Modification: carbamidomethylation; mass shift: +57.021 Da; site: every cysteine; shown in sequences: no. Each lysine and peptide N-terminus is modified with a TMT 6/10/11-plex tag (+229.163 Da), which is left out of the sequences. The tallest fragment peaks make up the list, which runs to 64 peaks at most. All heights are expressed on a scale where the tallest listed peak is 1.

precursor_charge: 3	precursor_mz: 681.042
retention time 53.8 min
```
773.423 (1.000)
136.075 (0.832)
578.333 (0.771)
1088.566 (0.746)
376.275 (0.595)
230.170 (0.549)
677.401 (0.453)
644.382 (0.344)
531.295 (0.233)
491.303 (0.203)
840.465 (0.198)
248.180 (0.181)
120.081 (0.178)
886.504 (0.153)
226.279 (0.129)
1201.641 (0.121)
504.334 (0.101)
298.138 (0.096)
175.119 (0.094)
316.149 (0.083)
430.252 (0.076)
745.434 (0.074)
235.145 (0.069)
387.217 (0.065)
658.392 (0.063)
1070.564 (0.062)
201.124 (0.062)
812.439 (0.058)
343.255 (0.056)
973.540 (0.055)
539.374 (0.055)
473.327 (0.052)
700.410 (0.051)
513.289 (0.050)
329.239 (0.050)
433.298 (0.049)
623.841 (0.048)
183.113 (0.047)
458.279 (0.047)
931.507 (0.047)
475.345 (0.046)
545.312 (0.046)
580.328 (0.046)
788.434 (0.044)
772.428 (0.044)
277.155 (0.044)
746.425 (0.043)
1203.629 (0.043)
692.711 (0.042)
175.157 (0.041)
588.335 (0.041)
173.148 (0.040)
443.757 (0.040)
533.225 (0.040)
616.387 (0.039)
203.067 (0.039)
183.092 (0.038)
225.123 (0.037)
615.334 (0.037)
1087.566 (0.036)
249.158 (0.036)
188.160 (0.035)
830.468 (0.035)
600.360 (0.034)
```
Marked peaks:
- imm. Y, 136.075
- internal-LS-H2O, 183.113
- internal-LS, 201.124
- internal-SD, 203.067
- tag ion, 230.170
- internal-LY-CO, 249.158
- internal-LY, 277.155
- internal-LSD-H2O, 298.138
- internal-LSD, 316.149
- y1, 376.275
- b2, 430.252
- y2, 491.303
- b3-H2O, 513.289
- b3, 531.295
- y3, 578.333
- a4, 616.387
- b4, 644.382
- y4, 677.401
- b5, 773.423
- y5, 840.465
- b6, 886.504
- b7, 973.540
- b8-H2O, 1070.564
- b8, 1088.566
- b9, 1201.641
Top hit: AETLELSDLYVSDK, probability 99%
PTMs: only the fixed ones | Calculated mass: 2040.1032 Da | Matched intensity: 75% | Bond coverage: 12 of 13 | Taxon: Homo sapiens | Precursor neutral mass: 2040.104 Da

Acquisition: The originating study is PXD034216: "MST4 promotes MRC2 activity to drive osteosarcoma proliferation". The specimen is from Homo sapiens. Experimental condition: strain: SaOS-2; material: osteosarcoma cells; tmt mix: MST4 overexpression and empty vector control, three replicates each. Peptides were produced with trypsin as the protease. The peptide ions were fragmented by HCD; the mass spectrometer was Orbitrap Fusion.